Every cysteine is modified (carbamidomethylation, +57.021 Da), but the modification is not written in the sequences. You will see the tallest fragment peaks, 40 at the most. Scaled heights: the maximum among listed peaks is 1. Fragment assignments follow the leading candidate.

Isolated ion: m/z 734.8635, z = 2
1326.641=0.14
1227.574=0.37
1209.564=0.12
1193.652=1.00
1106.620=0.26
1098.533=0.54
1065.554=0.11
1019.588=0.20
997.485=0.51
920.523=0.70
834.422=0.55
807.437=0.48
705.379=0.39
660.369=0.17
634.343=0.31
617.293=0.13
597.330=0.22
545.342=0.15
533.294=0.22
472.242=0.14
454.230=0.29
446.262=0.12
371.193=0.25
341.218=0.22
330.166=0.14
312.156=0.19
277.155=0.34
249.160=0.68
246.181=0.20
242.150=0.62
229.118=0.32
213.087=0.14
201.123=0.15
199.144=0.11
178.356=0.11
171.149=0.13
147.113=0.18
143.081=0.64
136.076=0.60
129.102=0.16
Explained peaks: 129.102 y1-H2O; 136.076 imm Y; 143.081 b1; 147.113 y1; 201.123 internal VE-CO; 229.118 internal VE; 242.150 b2; 246.181 y2; 312.156 internal VET-H2O; 330.166 internal VET; 371.193 b3; 446.262 y4; 454.230 b4-H2O; 472.242 b4; 533.294 y5; 617.293 b5-H2O; 634.343 y6; 705.379 y7; 834.422 y8; 997.485 y9; 1098.533 y10; 1209.564 y11-H2O; 1227.574 y11; 1326.641 y12
What it could be:
- (carb)-VVETYEATSAEVK [fairly confident]
Modified residues: carbamylation on the N-terminus
Chemical formula: C63H101N15O25
Precursor mass error: +2.1 ppm
Bonds covered: 11 of 12
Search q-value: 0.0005
Observed mass: 1467.712 Da
Residues the ladder does not order: A10-E11

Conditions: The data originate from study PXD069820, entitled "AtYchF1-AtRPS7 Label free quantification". In terms of species, the sample is from Arabidopsis thaliana. The sample: material: whole seedlings; time: 11 days old. Proteins were digested with trypsin. Instrument: Orbitrap Fusion Lumos (fragmentation by HCD).